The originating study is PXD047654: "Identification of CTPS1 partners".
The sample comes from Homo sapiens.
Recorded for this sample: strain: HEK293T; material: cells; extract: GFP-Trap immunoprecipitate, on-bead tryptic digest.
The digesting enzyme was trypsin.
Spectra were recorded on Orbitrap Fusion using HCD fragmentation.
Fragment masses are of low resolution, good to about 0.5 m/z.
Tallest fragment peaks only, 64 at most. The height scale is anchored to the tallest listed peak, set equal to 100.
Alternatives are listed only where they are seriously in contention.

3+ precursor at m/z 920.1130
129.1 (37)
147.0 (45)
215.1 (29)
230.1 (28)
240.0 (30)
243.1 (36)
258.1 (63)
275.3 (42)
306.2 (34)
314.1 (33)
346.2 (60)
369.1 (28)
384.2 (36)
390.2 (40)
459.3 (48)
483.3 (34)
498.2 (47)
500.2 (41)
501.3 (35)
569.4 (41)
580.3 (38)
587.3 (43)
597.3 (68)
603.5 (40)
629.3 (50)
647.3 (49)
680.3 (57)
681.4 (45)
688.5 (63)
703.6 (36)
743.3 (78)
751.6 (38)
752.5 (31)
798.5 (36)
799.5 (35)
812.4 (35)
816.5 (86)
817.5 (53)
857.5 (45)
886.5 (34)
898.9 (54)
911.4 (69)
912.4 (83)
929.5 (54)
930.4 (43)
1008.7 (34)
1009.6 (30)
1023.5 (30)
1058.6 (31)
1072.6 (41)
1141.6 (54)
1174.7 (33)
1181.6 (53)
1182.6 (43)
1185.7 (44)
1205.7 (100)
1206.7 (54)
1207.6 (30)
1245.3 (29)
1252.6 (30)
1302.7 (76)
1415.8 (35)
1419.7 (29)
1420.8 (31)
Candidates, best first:
1. LEQEENPGNDNVTIM(ox)ELQTQLAQK (firm, 99%)
Chemical formula: C114H188N32O45S
Theoretical neutral mass: 2757.3127 Da
Mass error: +1.6 ppm
Intensity explained: 42%
Backbone bonds with an ion: 15 of 23
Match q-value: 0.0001
Source protein: Golgin subfamily A member 4 (GOLGA4, Q13439)
Protein positions: 2092-2115
Observed mass: 2757.317 Da
Interpreted peaks:
- 1205.7: y10
- 816.5: y7
- 743.3: b6
- 688.5: y6
- 346.2: y3
- 929.5: y8
- 1206.7: y10 iso1
- 1141.6: b20-H2O++
- 817.5: y7 iso1
- 629.3: b5
- 459.3: y4
- 147.0: y1
- 587.3: y5
- 275.3: y2
- 569.4: y5-H2O
- 500.2: b4
- 603.5: y10++
- 129.1: y1-H2O
- 243.1: b2
- 1008.7: y18++
- 1420.8: y12 iso1
- 1058.6: y9
- 215.1: a2
- 1419.7: y12
- 230.1: y4++